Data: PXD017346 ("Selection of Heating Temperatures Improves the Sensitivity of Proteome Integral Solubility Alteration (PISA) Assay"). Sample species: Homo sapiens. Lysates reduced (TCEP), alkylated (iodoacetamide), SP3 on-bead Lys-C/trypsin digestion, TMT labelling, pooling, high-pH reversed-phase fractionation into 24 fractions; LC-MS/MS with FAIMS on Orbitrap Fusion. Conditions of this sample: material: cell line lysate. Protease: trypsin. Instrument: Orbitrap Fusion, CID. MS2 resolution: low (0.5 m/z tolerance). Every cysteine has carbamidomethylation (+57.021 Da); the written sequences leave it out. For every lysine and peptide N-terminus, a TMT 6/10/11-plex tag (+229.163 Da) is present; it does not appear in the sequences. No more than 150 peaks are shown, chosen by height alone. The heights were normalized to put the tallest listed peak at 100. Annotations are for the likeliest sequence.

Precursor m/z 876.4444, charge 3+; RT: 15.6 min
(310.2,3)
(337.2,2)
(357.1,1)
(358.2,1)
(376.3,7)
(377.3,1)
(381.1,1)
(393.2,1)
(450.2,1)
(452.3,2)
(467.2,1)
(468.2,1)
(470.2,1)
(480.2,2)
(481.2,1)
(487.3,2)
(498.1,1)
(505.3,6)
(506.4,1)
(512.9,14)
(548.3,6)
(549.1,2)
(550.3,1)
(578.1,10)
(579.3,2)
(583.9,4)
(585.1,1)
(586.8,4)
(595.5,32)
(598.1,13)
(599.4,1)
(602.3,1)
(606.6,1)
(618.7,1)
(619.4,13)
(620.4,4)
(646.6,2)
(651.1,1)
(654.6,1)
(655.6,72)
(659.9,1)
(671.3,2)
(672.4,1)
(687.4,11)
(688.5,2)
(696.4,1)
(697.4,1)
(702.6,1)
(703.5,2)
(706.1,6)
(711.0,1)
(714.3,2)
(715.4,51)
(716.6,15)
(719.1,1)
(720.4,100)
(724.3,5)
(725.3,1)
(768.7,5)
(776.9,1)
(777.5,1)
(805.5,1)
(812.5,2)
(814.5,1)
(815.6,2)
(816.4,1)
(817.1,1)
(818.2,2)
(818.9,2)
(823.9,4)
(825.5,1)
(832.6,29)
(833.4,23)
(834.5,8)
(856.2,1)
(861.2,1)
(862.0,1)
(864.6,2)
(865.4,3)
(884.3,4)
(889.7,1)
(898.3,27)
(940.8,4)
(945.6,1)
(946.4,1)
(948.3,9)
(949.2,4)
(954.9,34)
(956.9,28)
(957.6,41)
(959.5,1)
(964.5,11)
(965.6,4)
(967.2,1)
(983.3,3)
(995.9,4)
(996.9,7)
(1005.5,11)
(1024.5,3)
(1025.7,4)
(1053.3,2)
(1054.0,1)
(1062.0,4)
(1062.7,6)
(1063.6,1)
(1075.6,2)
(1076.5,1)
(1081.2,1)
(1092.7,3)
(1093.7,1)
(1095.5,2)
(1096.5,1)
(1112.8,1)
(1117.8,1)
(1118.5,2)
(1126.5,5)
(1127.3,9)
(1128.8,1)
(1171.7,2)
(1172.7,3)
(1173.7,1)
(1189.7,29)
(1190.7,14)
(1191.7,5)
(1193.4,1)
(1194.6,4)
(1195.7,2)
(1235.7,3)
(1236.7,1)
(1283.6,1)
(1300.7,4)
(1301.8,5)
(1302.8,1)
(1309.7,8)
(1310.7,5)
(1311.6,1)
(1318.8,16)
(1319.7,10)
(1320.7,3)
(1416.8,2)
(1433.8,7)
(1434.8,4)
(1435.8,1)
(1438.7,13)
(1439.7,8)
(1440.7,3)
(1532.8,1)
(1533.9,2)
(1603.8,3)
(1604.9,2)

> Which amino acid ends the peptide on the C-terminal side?
Lysine, written K.

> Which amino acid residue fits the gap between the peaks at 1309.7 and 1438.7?
Gap: 129.0 | Match: glutamate (E) | Residue mass: 129.0

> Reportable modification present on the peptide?
No.

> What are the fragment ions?
* 376.3 = y1 +K
* 505.3 = y2 +E
* 619.4 = y3 +N
* 310.2 = y3++
* 720.4 = y4 +T
* 833.4 = y5 +L
* 964.5 = y6 +M
* 1189.7 = y8 +PQ
* 595.5 = y8++
* 1318.8 = y9 +E
* 1433.8 = y10 +D
* 1603.8 = y12 +AV
* 956.9 = y15++ +PPD
* 1025.7 = y16++ +H
* 715.4 = b4
* 1024.5 = b7 +PPD
* 512.9 = b7++
* 548.3 = b8++ +A
* 1194.6 = b9 +V
* 598.1 = b9++
* 1309.7 = b10 +D
* 655.6 = b10++
* 1438.7 = b11 +E
* 832.6 = b13++ +PQ
* 898.3 = b14++ +M
* 954.9 = b15++ +L
* 1005.5 = b16++ +T
* 1062.0 = b17++ +N
* 1126.5 = b18++ +E
* 487.3 = y2-H2O
* 1300.7 = y9-H2O
* 995.9 = b16-H2O++
* 687.4 = a4
* 377.3 = y1 iso1
* 506.4 = y2 iso1
* 620.4 = y3 iso1
* 834.5 = y5 iso1
* 965.6 = y6 iso1
* 1190.7 = y8 iso1
* 1195.7 = b9 iso1
* 1310.7 = b10 iso1
* 1319.7 = y9 iso1
* 1434.8 = y10 iso1
* 1439.7 = b11 iso1
* 1604.9 = y12 iso1

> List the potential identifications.
YGQHPPDAVDEPQMLTNEK, 0.99

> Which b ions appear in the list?
b4, b7, b8, b9, b10, b11, b13, b14, b15, b16, b17 and b18.

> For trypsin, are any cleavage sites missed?
It has none.